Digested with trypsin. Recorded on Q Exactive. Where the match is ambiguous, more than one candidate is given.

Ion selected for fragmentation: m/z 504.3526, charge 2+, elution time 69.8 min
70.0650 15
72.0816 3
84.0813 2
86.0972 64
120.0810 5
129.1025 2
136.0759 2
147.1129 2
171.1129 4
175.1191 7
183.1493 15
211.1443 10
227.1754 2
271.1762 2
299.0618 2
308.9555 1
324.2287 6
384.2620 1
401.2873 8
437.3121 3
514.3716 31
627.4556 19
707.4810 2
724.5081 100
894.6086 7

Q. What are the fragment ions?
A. {"y1 +R": 175.1191, "y3 +LI": 401.2873, "y4 +I": 514.3716, "y5 +L": 627.4556, "y6 +P": 724.5081, "y8 +GI": 894.6086, "b2 +LG": 171.1129, "y2-NH3": 271.1762, "y3-NH3": 384.2620, "y6-NH3": 707.4810, "IP-CO internal": 183.1493, "IP internal": 211.1443, "LI internal": 227.1754, "IPL internal": 324.2287, "IPLI internal": 437.3121, "imm. P": 70.0650, "imm. L/I": 86.0972}

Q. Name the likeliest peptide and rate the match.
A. {"LGIPLILIR": "secure, 99%"}

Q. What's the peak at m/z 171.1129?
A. The ion b2 gives the peak at m/z 171.1129; it corresponds to the first 2 residues (LG), charge 1+.